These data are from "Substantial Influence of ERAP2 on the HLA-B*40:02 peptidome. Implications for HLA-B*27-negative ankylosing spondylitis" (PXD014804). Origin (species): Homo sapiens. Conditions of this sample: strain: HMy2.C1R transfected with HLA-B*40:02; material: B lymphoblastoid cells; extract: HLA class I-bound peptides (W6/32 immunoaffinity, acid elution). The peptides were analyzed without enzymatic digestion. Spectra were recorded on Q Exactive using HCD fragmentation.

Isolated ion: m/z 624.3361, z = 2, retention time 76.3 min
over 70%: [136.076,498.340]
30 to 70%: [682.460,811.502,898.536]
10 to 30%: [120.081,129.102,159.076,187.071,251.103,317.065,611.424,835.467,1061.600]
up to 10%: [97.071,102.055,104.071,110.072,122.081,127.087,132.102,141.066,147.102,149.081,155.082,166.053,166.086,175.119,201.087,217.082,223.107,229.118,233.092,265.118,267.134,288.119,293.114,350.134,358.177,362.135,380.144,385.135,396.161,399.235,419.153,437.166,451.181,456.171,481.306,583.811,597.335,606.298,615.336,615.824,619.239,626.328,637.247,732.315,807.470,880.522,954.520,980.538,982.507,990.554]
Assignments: 175.119 [y1]; 498.340 [y4]; 611.424 [y5]; 682.460 [y6]; 811.502 [y7]; 898.536 [y8]; 1061.600 [y9]; 187.071 [b2]; 350.134 [b3]; 437.166 [b4]; 637.247 [b6]; 880.522 [y8-H2O]; 419.153 [b4-H2O]; 619.239 [b6-H2O]; 732.315 [b7-H2O]; 159.076 [a2]; 615.336 [prec-H2O^2]; 615.824 [prec-NH3^2]; 201.087 [internal EA]; 217.082 [internal SE]; 223.107 [internal YS-CO]; 233.092 [internal YS-H2O]; 251.103 [internal YS]; 265.118 [internal EY-CO]; 288.119 [internal SEA]; 293.114 [internal EY]; 362.135 [internal EYS-H2O]; 380.144 [internal EYS]; 451.181 [internal YSEA]; 102.055 [E immonium]; 136.076 [Y immonium]
Leading candidate: GEYSEAIPILR (secure, 99%)
Precursor error: +1.5 ppm | Backbone bonds with an ion: 7 of 10 | From protein: Peptidyl-prolyl cis-trans isomerase FKBP8 (FKBP8, Q14318) | Position in protein: 320-330 | Species: Homo sapiens